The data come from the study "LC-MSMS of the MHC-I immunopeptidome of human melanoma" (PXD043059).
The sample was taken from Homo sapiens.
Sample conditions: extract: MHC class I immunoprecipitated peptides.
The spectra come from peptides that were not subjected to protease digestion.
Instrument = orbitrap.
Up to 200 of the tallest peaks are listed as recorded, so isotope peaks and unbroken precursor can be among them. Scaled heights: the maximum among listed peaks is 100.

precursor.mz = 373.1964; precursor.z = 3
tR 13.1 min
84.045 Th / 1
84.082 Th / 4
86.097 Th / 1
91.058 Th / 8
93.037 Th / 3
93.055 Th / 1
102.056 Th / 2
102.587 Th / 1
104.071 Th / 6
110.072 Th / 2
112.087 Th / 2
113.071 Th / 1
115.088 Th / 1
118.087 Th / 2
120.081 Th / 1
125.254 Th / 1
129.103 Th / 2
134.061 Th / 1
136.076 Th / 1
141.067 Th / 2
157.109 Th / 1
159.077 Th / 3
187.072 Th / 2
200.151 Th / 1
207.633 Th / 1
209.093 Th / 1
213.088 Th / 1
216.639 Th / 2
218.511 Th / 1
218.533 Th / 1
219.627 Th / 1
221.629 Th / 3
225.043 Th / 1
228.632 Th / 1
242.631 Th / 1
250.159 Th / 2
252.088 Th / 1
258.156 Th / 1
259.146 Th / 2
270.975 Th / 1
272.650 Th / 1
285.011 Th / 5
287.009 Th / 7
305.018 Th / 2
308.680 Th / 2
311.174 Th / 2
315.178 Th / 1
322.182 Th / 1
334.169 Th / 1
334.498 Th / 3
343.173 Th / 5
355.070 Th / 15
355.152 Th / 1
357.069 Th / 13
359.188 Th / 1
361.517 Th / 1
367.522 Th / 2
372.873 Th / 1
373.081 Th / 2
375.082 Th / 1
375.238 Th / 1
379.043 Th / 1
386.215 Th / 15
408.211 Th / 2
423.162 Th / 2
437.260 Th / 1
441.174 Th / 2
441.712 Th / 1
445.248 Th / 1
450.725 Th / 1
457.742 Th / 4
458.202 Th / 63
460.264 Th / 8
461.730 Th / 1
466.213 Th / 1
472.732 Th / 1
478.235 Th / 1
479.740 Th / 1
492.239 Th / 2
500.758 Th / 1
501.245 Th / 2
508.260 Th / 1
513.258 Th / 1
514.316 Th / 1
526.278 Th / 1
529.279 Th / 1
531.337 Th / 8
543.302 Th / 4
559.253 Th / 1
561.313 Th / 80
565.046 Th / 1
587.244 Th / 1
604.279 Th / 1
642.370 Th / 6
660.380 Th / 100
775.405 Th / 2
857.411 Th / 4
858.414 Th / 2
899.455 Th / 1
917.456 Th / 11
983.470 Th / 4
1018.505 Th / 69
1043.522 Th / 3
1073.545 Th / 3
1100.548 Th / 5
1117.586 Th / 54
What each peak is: 118.087 (y1 +V) | 375.238 (y3 +RT) | 531.337 (y4 +R) | 660.380 (y5 +E) | 775.405 (y6 +D) | 311.174 (y7+++ +R) | 187.072 (b2 +GE) | 343.173 (b3 +R) | 458.202 (b4 +D) | 587.244 (b5 +E) | 514.316 (y4-NH3) | 642.370 (y5-H2O) | 322.182 (y5-NH3++) | 457.742 (y7-NH3++) | 1043.522 (y8-NH3) | 441.174 (b4-NH3) | 441.712 (b7-NH3++) | 983.470 (b8-NH3) | 492.239 (b8-NH3++) | 159.077 (a2) | 315.178 (a3) | 559.253 (a5) | 367.522 (prec-NH3+++) | 543.302 (internal-ERRT) | 84.045 (E-H2O immonium) | 102.056 (E immonium) | 112.087 (R-NH3 immonium)
Possible peptides:
1. GERDERRTV: secure
Mods: none
Chemical formula: C43H76N18O17
Share of listed intensity explained: 37%
Cleavages seen: 6 of 8
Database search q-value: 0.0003
Observed mass: 1116.567 Da
Order not fixed by the main ion series: G1-E2, R7-T8